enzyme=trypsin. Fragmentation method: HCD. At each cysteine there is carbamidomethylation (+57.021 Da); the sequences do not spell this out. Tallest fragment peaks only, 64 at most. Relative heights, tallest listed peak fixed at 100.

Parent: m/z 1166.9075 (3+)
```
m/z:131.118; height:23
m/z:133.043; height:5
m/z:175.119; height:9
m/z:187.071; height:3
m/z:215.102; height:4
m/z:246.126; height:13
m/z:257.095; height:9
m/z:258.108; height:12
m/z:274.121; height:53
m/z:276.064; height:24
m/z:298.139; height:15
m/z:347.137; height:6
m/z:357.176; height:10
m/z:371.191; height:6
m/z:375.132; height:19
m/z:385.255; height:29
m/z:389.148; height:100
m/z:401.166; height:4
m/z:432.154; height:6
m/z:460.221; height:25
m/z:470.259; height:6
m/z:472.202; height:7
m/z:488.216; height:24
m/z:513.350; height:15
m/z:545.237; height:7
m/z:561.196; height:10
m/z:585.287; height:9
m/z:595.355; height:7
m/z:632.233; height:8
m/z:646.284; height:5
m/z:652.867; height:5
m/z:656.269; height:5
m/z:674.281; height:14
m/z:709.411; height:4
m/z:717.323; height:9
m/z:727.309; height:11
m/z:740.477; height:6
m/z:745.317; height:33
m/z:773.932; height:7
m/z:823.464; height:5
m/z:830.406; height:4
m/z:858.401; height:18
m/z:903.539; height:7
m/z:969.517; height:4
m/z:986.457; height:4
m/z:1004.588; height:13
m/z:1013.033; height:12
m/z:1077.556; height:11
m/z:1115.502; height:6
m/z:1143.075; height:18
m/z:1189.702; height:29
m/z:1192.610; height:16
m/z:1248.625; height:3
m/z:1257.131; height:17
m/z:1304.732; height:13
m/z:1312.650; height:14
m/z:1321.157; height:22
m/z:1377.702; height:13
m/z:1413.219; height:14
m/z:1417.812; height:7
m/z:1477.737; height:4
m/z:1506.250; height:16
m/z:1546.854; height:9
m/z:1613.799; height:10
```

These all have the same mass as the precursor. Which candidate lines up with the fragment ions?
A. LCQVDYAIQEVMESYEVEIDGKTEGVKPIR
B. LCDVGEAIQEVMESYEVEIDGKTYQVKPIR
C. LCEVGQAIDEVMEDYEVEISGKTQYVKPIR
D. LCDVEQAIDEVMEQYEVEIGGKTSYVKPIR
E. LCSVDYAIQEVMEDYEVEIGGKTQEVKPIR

B - LCDVGEAIQEVMESYEVEIDGKTYQVKPIR.

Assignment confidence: firm, 99%
Explained peaks: 133.043 imm(C(cam)) | 175.119 y1 | 187.071 int GE | 215.102 int DV | 246.126 a2 | 258.108 int QE | 274.121 b2 | 276.064 int CD | 357.176 int QEV | 371.191 int IQE | 375.132 int CDV | 385.255 y3 | 389.148 b3 | 401.166 int DVGE | 432.154 int CDVG | 460.221 a4 | 470.259 int IQEV | 488.216 b4 | 513.350 y4 | 545.237 b5 | 595.355 y10++ | 646.284 a6 | 652.867 y11++ | 656.269 b6-H2O | 674.281 b6 | 709.411 y12++ | 717.323 a7 | 727.309 b7-H2O | 740.477 y6 | 745.317 b7 | 773.932 y13++ | 823.464 y14++ | 830.406 a8 | 858.401 b8 | 903.539 y7 | 969.517 y16++ | 986.457 b9 | 1004.588 y8 | 1013.033 y17++ | 1077.556 y18++ | 1115.502 b10 | 1143.075 y19++ | 1189.702 y10 | 1192.610 y20++ | 1248.625 y21-NH3++ | 1257.131 y21++ | 1304.732 y11 | 1312.650 y22-NH3++ | 1321.157 y22++ | 1377.702 y23++ | 1413.219 y24++ | 1417.812 y12 | 1477.737 y25++ | 1506.250 y26++ | 1546.854 y13